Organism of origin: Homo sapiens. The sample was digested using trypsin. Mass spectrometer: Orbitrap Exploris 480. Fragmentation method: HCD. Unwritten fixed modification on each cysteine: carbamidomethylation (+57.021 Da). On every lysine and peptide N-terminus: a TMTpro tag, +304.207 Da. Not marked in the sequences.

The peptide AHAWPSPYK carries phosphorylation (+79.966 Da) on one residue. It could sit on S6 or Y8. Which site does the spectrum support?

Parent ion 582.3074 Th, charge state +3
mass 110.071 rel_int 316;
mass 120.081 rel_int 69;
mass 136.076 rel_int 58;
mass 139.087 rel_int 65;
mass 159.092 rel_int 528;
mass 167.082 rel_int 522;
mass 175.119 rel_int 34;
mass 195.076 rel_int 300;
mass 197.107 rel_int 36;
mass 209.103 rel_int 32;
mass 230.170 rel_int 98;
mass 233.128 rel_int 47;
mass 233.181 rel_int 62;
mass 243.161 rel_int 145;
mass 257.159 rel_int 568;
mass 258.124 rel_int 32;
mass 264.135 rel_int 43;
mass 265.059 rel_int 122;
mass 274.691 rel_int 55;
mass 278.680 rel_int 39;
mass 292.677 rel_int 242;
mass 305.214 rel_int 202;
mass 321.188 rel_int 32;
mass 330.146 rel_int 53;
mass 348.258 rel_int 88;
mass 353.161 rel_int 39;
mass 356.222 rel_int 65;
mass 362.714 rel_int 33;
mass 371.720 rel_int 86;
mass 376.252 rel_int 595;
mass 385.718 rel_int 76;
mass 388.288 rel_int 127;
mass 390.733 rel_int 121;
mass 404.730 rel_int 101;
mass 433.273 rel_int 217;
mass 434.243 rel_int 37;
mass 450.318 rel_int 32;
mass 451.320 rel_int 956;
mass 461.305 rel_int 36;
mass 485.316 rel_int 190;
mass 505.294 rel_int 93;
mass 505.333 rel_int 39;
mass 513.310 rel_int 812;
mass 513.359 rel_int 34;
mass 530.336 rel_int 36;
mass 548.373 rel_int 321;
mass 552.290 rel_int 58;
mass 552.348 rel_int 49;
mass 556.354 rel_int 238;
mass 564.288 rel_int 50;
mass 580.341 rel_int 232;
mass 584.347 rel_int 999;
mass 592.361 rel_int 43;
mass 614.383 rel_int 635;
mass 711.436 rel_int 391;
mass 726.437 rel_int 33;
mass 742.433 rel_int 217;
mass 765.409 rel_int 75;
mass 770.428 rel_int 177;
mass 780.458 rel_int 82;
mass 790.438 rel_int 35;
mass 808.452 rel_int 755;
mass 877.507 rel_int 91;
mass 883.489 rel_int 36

Putting the modification on S6 matches y3(2+) at 356.222, y2 at 614.383 and y3 at 711.436; putting it on Y8 does not. site: S6 | peptide: AHAWPS[Phospho]PYK.

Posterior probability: 0.99
Peaks accounted for: 110.071 = immonium H, 136.076 = immonium Y, 159.092 = immonium W, 209.103 = HA internal, 257.159 = b2(2+), 258.124 = AW internal, 265.059 = PS[Phospho] internal, 292.677 = b3(2+), 305.214 = whole tag, 348.258 = a1, 356.222 = y3(2+), 376.252 = b1, 385.718 = b4(2+), 390.733 = y4-98(2+), 434.243 = b5(2+), 451.320 = y1, 485.316 = a2, 513.310 = b2, 556.354 = a3, 584.347 = b3, 614.383 = y2, 711.436 = y3, 742.433 = a4, 770.428 = b4, 780.458 = y4-98, 877.507 = y5-98